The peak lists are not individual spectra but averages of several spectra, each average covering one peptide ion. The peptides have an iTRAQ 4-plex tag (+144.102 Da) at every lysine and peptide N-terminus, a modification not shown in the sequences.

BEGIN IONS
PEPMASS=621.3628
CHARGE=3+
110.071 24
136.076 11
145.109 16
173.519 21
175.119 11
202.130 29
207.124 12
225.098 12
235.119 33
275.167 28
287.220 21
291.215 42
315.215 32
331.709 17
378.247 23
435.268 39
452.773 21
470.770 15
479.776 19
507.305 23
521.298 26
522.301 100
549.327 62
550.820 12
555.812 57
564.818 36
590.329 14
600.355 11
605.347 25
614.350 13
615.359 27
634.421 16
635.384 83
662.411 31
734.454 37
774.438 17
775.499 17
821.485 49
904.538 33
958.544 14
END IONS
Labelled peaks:
* 291.22 = y1 +K
* 378.25 = y2 +S
* 435.27 = y3 +G
* 522.30 = y4 +S
* 635.38 = y5 +L
* 734.45 = y6 +V
* 821.49 = y7 +S
* 958.54 = y8 +H
* 479.78 = y8^2
* 774.44 = y13^2
* 202.13 = b1 +G
* 315.22 = b2 +I
* 549.33 = b4 +PH
* 275.17 = b4^2
* 662.41 = b5 +I
* 331.71 = b5^2
* 775.50 = b6 +L
* 904.54 = b7 +E
* 452.77 = b7^2
* 521.30 = b8^2 +H
* 564.82 = b9^2 +S
* 614.35 = b10^2 +V
* 470.77 = y8-H2O^2
* 555.81 = b9-H2O^2
* 605.35 = b10-H2O^2
* 287.22 = a2
* 634.42 = a5
* 615.36 = precursor-H2O^3
* 207.12 = internal-PH-CO
* 225.10 = internal-HS
* 235.12 = internal-PH
* 590.33 = internal-PHILE
* 110.07 = imm H
* 145.11 = whole tag
Top hit: GIPHILEHSVLSGSK
Probability correct: 0.99
Calculated monoisotopic mass: 1861.0665 Da

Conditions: The sample originates from Plasmodium falciparum. Fragmentation type: HCD.